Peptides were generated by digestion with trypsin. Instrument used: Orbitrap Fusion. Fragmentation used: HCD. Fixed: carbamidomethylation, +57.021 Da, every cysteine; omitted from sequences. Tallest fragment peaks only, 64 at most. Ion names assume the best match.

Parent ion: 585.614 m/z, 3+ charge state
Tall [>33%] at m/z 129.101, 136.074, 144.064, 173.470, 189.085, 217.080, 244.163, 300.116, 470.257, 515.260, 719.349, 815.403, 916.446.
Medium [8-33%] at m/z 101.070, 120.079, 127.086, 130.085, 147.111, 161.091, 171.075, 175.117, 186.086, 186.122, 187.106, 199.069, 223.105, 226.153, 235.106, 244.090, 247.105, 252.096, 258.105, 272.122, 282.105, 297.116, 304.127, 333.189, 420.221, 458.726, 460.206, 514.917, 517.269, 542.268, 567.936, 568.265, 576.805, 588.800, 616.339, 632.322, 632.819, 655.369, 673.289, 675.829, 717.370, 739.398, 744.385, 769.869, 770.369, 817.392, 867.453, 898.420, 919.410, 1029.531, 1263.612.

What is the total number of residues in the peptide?
A total of 16 residues.

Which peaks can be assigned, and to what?
147.111 is y1, 244.163 is y2, 187.106 is y3^2, 470.257 is y4, 655.369 is y6, 815.403 is y7, 916.446 is y8, 458.726 is y8^2, 1029.531 is y9, 588.800 is y10^2, 632.322 is y11^2, 675.829 is y12^2, 719.349 is y13^2, 769.869 is y14^2, 217.080 is b2, 129.101 is y1-18, 130.085 is y1-17, 226.153 is y2-18, 199.069 is b2-18, 300.116 is b3-18, 189.085 is a2, 186.122 is GK internal, 235.106 is SF internal, 120.079 is imm. F, 632.819 is y11^2 13C, 770.369 is y14^2 13C

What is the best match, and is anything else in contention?
DTTSSSFLTCGKPEPK, near certain

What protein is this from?
trypsin (H4Q32_009132, A0ABQ8M4C8), residues 418 to 433.